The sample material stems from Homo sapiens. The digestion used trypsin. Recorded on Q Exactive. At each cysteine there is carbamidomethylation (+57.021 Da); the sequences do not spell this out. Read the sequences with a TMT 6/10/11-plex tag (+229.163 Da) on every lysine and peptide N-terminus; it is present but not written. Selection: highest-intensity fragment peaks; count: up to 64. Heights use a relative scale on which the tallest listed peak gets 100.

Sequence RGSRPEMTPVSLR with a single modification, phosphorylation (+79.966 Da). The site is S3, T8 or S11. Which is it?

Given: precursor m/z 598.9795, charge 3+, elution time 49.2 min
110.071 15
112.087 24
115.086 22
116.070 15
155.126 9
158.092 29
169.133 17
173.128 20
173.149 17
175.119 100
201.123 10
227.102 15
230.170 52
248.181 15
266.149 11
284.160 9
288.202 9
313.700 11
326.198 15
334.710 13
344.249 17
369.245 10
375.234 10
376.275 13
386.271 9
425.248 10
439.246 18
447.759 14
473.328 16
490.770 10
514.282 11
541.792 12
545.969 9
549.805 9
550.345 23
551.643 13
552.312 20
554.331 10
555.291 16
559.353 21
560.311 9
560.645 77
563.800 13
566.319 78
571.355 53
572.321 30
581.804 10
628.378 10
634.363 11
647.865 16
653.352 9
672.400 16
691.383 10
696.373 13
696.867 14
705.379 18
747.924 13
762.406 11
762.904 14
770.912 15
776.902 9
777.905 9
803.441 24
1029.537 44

Modified at S3: RGS(+79.97)RPEMTPVSLR. S3 accounts for y6 at 672.400, y7 at 803.441 and y9 at 1029.537, which T8 cannot do. Localization to S3 is in line with y5 at 571.355, y7 at 803.441 and y9 at 1029.537; localization to S11 is not.

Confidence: firm, 99%
Labelled peaks:
175.119 y1
566.319 p-H3PO4^3
571.355 y5
230.170 intact tag
1029.537 y9
158.092 y1-NH3
803.441 y7
112.087 imm(R-NH3)
705.379 b11-H3PO4^2
672.400 y6
447.759 b6-H3PO4^2
563.800 b8-H3PO4^2
334.710 b4-H3PO4^2
266.149 PVS-H2O internal
375.234 y3
554.331 y5-NH3
386.271 b1
288.202 y2
284.160 PVS internal